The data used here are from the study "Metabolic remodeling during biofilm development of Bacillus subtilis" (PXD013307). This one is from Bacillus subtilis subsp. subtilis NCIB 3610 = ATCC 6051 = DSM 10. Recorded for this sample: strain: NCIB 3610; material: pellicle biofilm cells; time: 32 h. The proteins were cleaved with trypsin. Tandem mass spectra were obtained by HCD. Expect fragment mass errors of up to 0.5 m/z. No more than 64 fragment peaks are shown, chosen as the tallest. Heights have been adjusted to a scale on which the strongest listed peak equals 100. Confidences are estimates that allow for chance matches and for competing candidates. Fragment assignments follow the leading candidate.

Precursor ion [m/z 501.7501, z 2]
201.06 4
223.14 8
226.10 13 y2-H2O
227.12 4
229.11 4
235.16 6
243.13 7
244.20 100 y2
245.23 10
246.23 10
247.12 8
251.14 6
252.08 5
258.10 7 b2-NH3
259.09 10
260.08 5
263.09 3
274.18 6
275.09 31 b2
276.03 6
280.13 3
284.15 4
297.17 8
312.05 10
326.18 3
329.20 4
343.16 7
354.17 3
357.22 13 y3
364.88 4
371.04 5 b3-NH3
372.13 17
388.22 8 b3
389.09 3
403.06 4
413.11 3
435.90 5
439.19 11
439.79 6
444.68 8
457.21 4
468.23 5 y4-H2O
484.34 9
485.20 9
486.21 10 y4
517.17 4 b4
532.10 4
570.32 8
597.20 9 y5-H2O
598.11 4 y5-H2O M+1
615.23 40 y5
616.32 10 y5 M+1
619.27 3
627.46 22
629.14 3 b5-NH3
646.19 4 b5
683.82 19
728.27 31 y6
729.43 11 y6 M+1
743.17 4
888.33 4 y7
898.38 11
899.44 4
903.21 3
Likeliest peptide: NC(cam)IEEIPK
Estimated confidence: 99%
Modifications: carbamidomethylation on C2
Formula: C42H71N11O15S
Explained intensity: 51%
Source protein: Polyketide synthase PksM (pksM, P40872)
Order not shown by the fragments: P7-K8